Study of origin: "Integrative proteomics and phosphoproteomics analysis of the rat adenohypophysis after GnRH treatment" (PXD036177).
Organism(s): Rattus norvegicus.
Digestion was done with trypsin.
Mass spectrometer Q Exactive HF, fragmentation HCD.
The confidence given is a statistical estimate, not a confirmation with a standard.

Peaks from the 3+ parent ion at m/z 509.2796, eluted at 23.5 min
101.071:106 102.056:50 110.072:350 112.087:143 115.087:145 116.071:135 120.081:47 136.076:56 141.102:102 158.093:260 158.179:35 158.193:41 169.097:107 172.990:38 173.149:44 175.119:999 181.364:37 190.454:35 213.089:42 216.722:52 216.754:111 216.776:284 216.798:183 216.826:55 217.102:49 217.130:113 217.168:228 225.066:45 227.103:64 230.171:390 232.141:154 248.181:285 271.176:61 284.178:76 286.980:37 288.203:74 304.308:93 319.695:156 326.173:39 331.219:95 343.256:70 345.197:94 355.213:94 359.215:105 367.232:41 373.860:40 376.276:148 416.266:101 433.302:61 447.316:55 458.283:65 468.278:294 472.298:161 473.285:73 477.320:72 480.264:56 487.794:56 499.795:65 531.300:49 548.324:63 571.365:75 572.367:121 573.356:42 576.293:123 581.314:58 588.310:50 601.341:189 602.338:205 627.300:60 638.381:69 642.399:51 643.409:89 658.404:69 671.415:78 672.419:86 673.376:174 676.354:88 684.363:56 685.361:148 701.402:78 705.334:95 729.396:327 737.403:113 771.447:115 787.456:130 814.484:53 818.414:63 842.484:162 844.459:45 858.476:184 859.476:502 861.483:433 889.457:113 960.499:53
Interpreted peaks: 175.119 = y_1 +R, 232.141 = y_2 +G, 416.266 = y_4 +LA, 473.285 = y_5 +G, 588.310 = y_6 +D, 685.361 = y_7 +P, 531.300 = b_3 +[TMT6plex]-AET, 602.338 = b_4 +A, 673.376 = b_5 +A, 158.093 = y_1-17, 102.056 = imm. E, 112.087 = imm. R-17, 230.171 = cleaved tag
Putative IDs:
  [TMT6plex]-AETAAPAPDGLAGR (secure, 99%)
Modified residues: a TMT 6/10/11-plex tag on the N-terminus
Molecular formula: C62[13C]4H109N18[15N]O22
Error: +4.6 ppm
Bonds covered: 9 of 13
Source protein: Protein C-mannosyl-transferase DPY19L1 (Dpy19l1, D4AD75)
Protein positions: 60-73
Protein's organism: Rattus norvegicus
Probably co-isolated: [TMT6plex]-THVAALEAC[Carbamidomethyl]AVR/3 at m/z 509.61, with 468.278 = b_2, 576.293 = y_5, 638.381 = b_4, 705.334 = y_6, 889.457 = y_8, 960.499 = y_9